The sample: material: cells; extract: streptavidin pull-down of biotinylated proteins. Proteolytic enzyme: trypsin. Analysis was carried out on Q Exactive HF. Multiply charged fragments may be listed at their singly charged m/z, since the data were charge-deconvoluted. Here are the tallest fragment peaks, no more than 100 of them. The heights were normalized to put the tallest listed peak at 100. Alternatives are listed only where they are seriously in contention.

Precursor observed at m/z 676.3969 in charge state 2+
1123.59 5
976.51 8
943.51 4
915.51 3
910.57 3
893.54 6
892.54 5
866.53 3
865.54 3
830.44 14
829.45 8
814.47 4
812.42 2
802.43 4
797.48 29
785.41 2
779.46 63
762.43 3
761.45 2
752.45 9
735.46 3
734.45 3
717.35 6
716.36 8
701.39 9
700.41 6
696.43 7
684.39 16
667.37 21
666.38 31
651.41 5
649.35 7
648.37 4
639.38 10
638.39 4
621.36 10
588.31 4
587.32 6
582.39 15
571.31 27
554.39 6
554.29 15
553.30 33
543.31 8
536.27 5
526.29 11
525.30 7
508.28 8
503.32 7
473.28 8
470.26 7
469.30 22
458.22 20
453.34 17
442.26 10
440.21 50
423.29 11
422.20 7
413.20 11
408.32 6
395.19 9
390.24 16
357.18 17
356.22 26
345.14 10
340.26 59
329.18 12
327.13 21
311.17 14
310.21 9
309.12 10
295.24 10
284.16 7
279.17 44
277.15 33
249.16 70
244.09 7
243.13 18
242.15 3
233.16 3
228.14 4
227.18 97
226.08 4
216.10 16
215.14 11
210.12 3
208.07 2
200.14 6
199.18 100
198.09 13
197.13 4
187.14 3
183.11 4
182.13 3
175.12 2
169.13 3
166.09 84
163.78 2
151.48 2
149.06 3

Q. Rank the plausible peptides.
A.
- LIILENTIYLF | 0.99

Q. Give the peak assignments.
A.
166.09  y1
279.17  y2
227.18  b2
340.26  b3
453.34  b4
582.39  b5
696.43  b6
797.48  b7
779.46  b7-H2O
893.54  b8-NH3
199.18  a2
554.39  a5
311.17  int. NTI-H2O
327.13  int. ENT-H2O
329.18  int. NTI
345.14  int. ENT
356.22  int. ILE
357.18  int. LEN
390.24  int. IYL
458.22  int. LENT
469.30  int. IILE
470.26  int. ILEN

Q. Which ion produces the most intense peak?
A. The annotation at m/z 199.18 is a2, which stands for the first 2 residues (LI), charge 1+, minus CO.

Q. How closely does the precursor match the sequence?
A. Referenced to the computed m/z of 676.3972, the error is -0.5 ppm.